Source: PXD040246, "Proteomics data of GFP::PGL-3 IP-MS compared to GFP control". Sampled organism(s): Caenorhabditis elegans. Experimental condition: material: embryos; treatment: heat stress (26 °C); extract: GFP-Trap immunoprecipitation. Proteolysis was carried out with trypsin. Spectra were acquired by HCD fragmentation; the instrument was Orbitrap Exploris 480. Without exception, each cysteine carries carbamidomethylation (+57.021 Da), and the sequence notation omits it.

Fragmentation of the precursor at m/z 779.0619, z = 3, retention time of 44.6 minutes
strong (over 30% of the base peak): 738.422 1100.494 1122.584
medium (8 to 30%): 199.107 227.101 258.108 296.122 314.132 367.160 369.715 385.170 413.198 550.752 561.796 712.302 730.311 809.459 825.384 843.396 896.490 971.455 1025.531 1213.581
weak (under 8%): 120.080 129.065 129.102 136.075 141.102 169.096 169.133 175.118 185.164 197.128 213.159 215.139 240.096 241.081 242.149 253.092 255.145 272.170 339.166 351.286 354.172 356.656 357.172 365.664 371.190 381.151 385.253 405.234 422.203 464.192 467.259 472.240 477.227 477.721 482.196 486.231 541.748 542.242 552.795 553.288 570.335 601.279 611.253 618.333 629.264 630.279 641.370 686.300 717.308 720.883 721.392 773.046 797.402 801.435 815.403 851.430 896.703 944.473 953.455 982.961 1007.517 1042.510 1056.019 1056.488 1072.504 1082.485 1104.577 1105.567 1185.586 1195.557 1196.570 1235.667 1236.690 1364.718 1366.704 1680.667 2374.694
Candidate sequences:
- DHQTFTIQELPESAPAGQLPR: very high, 99%
Calculated mass: 2334.1604 Da | Explained intensity: 90% | Cleavages seen: 18 of 20 | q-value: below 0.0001 | Protein: DNA replication licensing factor MCM3 (mcm-3, Q9XVR7) | Observed mass: 2334.164 Da | Order taken from the database: D1-H2, G17-Q18
Fragment assignments: imm. F at 120.080 | internal AG at 129.065 | internal AP-CO at 141.102 | internal AP at 169.096 | y1+ at 175.118 | internal TI-H2O at 197.128 | internal PE-CO at 199.107 | internal TI at 215.139 | internal PE at 227.101 | internal QE-H2O at 240.096 | internal IQ at 242.149 | b2+ at 253.092 | y2-NH3+ at 255.145 | internal QE at 258.108 | y2+ at 272.170 | internal PES-H2O at 296.122 | internal PES at 314.132 | b6-H2O++ at 356.656 | b6++ at 365.664 | y7++ at 369.715 | internal IQE at 371.190 | b3+ at 381.151 | internal PESA at 385.170 | y3+ at 385.253 | y8++ at 405.234 | b7-H2O++ at 413.198 | b7++ at 422.203 | internal PAGQL at 467.259 | internal TIQE at 472.240 | b8-H2O++ at 477.227 | b8-NH3++ at 477.721 | b4+ at 482.196 | b8++ at 486.231 | b9-H2O++ at 541.748 | b9-NH3++ at 542.242 | b9++ at 550.752 | y11-H2O++ at 552.795 | y11-NH3++ at 553.288 | y11++ at 561.796 | y5+ at 570.335 | b5-H2O+ at 611.253 | y12++ at 618.333 | b5+ at 629.264 | y6+ at 641.370 | b6-H2O+ at 712.302 | y7-NH3+ at 721.392 | b6+ at 730.311 | y7+ at 738.422 | y8+ at 809.459 | a7+ at 815.403 | b7-H2O+ at 825.384 | b7+ at 843.396 | y9+ at 896.490 | b8+ at 971.455 | y10-H2O+ at 1007.517 | y10+ at 1025.531 | b20-NH3++ at 1072.504 | b9-H2O+ at 1082.485 | b9+ at 1100.494 | y11-H2O+ at 1104.577 | y11-NH3+ at 1105.567 | y11+ at 1122.584 | a10+ at 1185.586 | b10+ at 1213.581 | y12+ at 1235.667 | y13+ at 1364.718